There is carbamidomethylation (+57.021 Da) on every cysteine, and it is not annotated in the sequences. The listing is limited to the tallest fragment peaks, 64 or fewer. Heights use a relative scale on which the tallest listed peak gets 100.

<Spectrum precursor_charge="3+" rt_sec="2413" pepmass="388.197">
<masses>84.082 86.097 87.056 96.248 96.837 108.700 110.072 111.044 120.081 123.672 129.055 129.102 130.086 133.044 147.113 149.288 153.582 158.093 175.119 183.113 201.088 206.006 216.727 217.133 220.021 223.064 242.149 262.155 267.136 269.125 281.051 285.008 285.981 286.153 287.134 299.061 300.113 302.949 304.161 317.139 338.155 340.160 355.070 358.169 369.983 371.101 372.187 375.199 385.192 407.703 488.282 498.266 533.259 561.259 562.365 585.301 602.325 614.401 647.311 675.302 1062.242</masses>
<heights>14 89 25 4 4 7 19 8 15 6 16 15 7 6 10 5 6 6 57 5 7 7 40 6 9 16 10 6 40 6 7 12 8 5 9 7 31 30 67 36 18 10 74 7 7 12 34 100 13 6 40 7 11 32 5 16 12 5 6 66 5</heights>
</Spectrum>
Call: CRPFNLAER (prob. 0.99)
Modified residues: only the fixed ones
Molecular formula: C49H79N17O14S
Monoisotopic mass: 1161.5713 Da
Explained intensity: 56%
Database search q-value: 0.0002
From protein: Kinesin-like protein KIF11 (KIF11, P52732)
Measured neutral mass: 1161.569 Da
Residues whose order the peaks leave open: C1-R2, P3-F4
Assignments: 86.097 = imm. L/I, 87.056 = imm. N, 120.081 = imm. F, 133.044 = a_1, 158.093 = y_1-NH3, 175.119 = y_1, 201.088 = internal-AE, 286.153 = y_2-H2O, 287.134 = y_2-NH3, 300.113 = b_2-NH3, 304.161 = y_2, 317.139 = b_2, 338.155 = b_5++, 358.169 = y_3-NH3, 375.199 = y_3, 488.282 = y_4, 561.259 = b_4, 585.301 = y_5-NH3, 602.325 = y_5, 647.311 = a_5, 675.302 = b_5

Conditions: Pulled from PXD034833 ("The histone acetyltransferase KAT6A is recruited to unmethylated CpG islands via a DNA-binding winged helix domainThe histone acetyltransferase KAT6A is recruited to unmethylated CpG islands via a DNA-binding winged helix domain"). Species sampled: Homo sapiens. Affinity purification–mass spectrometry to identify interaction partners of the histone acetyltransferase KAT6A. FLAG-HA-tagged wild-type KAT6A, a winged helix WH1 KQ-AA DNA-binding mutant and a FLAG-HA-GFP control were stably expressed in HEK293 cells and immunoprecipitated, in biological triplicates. Conditions of this sample: strain: HEK293; material: cells; extract: FLAG immunoprecipitation. Digest: trypsin. The instrument was Q Exactive HF, and the fragmentation method was HCD.